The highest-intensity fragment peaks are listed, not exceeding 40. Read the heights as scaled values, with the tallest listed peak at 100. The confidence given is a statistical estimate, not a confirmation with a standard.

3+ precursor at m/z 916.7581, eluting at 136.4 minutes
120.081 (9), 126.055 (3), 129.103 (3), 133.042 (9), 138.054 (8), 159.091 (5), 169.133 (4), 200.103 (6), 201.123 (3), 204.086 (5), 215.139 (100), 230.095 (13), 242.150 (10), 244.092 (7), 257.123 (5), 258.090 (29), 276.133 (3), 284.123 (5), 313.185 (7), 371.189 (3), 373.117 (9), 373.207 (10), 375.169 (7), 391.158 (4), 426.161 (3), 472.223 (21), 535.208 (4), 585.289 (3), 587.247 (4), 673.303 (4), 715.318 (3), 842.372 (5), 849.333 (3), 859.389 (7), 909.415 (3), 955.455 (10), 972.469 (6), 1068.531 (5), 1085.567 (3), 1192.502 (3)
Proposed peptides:
#1 LQETSNWLLSQQQADGSFQDPC[Carbamidomethyl]PV	confident
Modified residues: carbamidomethylation on C22
Calculated monoisotopic mass: 2747.2497 Da
Error: +1.0 ppm
Bond coverage: 12 of 23
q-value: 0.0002
Taxon: Homo sapiens
Assigned peaks: 215.139 y2+ | 258.090 internal-PC[Carbamidomethyl] | 472.223 y4+ | 230.095 internal-PC[Carbamidomethyl]-CO | 955.455 b8-NH3+ | 242.150 b2+ | 120.081 imm. F | 373.117 internal-DPC[Carbamidomethyl] | 133.042 imm. C(cam) | 859.389 b7+ | 375.169 y3+ | 244.092 internal-QD | 200.103 internal-QA | 972.469 b8+ | 842.372 b7-NH3+ | 1068.531 b9-NH3+ | 159.091 imm. W | 257.123 internal-QQ | 673.303 b6+ | 587.247 y5+ | 391.158 internal-FQD | 371.189 b3+ | 715.318 y6+ | 1192.502 y11+ | 276.133 internal-FQ | 201.123 internal-LS | 1085.567 b9+

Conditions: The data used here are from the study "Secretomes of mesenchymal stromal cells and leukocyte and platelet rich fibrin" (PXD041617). Sample source (organism): Homo sapiens. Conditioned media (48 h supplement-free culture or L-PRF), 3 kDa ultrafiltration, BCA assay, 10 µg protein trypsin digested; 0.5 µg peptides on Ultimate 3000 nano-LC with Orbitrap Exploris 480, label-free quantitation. The sample: material: L-PRF conditioned medium; extract: conditioned medium, 3 kDa ultrafiltration. For digestion, trypsin was used. Fragmentation by HCD.